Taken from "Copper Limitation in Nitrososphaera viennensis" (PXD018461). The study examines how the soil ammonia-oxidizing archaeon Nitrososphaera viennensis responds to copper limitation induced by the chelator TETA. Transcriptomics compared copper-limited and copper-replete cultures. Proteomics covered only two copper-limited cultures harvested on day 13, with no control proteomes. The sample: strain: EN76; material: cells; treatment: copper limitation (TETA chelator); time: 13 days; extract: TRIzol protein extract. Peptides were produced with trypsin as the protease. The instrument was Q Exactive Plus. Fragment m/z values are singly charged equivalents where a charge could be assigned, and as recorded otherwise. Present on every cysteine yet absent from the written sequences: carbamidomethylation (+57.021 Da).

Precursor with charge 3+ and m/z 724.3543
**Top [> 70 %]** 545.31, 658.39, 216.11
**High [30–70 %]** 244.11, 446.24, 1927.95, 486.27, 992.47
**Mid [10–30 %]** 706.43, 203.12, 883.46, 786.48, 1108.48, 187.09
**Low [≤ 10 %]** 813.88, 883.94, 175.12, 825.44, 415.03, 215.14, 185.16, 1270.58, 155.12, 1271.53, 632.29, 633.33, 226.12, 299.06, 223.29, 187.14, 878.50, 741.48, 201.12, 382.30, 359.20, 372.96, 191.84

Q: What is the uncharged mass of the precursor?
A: Subtract 1.00728 from the m/z and multiply the result by 3: 2170.041 Da.

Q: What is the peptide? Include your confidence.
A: GWYDLSRDDYNKLVSSPR
P(correct): 0.99
Could also be: none found

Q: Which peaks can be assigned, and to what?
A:
175.12: y1
201.12: int. LS
216.11: a2
244.11: b2
359.20: y3
446.24: y4
545.31: y5
658.39: y6
786.48: y7
813.88: b13^2
825.44: y14^2
1108.48: b9
1271.53: b10
1927.95: y16

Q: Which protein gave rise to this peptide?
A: Putative AAA+ ATPase associated with various cellular activities (NVIE_006870, A0A060HNY1), residues 57 to 74.

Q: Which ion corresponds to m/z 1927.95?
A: The peak at m/z 1927.95 is the ion y16, which here means the last 16 residues (YDLSRDDYNKLVSSPR), charge 1+.